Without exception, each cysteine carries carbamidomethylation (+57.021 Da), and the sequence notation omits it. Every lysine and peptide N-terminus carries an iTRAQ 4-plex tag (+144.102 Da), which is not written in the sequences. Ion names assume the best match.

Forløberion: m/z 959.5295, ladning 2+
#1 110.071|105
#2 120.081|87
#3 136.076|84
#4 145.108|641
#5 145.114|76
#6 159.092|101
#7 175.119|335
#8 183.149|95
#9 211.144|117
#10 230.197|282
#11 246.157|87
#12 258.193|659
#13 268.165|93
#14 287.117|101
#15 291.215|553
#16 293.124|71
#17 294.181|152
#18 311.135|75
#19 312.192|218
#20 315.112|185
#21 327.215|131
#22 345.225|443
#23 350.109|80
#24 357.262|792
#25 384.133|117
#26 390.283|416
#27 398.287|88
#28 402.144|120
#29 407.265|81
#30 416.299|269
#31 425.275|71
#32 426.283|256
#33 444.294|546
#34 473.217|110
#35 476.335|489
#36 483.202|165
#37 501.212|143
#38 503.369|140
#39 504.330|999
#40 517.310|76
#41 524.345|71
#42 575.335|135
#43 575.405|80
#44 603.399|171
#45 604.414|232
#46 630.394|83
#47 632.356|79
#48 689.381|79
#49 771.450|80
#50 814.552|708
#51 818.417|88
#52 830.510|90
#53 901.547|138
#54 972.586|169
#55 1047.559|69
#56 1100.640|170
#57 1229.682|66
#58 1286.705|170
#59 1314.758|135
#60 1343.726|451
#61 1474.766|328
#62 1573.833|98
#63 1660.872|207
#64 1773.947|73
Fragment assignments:
intact tag 145.108
y1 175.119
a1 230.197
y2 246.157
b1 258.193
b2-H2O 327.215
b2 345.225
a3 416.299
b3-H2O 426.283
b3 444.294
y5 517.310
b4 575.335
y6 630.394
b5 632.356
b6 689.381
b7 818.417
y8 830.510
y9 901.547
y10 972.586
y11 1100.640
y12 1229.682
y13 1286.705
y14 1343.726
y15 1474.766
b15 1573.833
y17 1660.872
Possible identities:
1. ISVMGGEQAATVLATVAR	very strong, 99%
Elemental formula: C79[13C]3H144N23[15N]O26S
Error: -1.6 ppm
Bonds covered: 15 of 17
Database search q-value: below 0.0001
Source protein: Methylcrotonoyl-CoA carboxylase beta chain, mitochondrial (Mccc2, Q3ULD5)
Residues: 470-487
Organism: Mus musculus
Order taken from the database: T11-V12, A14-T15

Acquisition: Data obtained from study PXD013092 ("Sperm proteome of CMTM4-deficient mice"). Sample organism: Mus musculus. Recorded for this sample: material: sperm; itraq mix: Cmtm4 knockout and wild type. Enzyme: trypsin. For these measurements the instrument was Q Exactive.